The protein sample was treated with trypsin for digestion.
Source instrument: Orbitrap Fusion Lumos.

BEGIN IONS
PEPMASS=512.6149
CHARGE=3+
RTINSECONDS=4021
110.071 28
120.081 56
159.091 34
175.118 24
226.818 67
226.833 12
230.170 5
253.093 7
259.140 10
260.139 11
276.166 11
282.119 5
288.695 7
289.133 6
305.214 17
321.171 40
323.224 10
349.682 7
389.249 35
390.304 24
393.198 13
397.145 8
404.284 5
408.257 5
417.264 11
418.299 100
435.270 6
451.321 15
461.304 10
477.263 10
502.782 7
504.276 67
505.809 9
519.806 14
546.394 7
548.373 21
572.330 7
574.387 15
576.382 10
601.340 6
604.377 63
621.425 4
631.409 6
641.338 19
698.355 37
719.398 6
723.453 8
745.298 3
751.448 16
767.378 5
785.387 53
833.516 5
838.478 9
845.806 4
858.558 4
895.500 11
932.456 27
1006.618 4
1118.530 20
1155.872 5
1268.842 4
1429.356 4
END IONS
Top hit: [TMTpro]-IWFSGHDITR
Match confidence: very high
Mods: a TMTpro tag on the N-terminus | Precursor mass error: +0.8 ppm | Bonds covered: 9 of 9 | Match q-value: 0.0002 | Neutral mass: 1534.823 Da | Order taken from the database: none
Fragment ions:
418.299  b1
504.276  y4
604.377  b2
120.081  imm(F)
785.387  y7
321.171  y5++
698.355  y6
389.249  y3
159.091  imm(W)
110.071  imm(H)
932.456  y8
390.304  a1
175.118  y1
1118.530  y9
641.338  y5
305.214  cleaved tag
751.448  b3
393.198  y7++
895.500  b5
276.166  y2
576.382  a2
259.140  y2-NH3
838.478  b4
397.145  internal SGHD
723.453  a3
253.093  internal HD
349.682  y6++
282.119  internal SGH
767.378  y7-H2O